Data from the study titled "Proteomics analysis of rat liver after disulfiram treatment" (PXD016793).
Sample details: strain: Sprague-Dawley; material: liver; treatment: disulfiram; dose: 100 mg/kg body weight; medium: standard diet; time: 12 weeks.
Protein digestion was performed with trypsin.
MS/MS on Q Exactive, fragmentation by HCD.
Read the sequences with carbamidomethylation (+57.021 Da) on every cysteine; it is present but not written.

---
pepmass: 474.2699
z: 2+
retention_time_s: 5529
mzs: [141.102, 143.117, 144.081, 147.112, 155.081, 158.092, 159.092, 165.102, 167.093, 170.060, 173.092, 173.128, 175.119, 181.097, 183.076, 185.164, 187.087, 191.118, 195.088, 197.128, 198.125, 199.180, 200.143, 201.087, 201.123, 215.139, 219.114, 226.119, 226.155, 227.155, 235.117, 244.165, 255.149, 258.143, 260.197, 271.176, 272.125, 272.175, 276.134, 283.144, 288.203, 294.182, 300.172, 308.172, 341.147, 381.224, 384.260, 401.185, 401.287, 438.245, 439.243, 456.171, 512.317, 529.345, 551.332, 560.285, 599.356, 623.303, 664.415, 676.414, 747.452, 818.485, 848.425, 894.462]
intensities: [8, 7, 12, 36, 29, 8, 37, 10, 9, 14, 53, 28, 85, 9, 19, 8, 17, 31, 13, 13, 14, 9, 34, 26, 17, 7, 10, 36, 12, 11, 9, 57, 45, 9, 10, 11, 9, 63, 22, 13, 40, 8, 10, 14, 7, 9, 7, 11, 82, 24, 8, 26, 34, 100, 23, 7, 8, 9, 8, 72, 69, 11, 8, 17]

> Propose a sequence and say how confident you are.
EAAFQLLR (0.99)

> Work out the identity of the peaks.
| m/z | ion |
|---|---|
| 175.119 | y1 |
| 288.203 | y2 |
| 401.287 | y3 |
| 529.345 | y4 |
| 676.414 | y5 |
| 747.452 | y6 |
| 818.485 | y7 |
| 201.087 | b2 |
| 272.125 | b3 |
| 158.092 | y1-NH3 |
| 271.176 | y2-NH3 |
| 384.260 | y3-NH3 |
| 512.317 | y4-NH3 |
| 183.076 | b2-H2O |
| 401.185 | b4-H2O |
| 173.092 | a2 |
| 191.118 | internal AF-CO |
| 219.114 | internal AF |
| 276.134 | internal FQ |

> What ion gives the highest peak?
m/z 529.345 = y4; the last 4 residues (QLLR), charge 1+.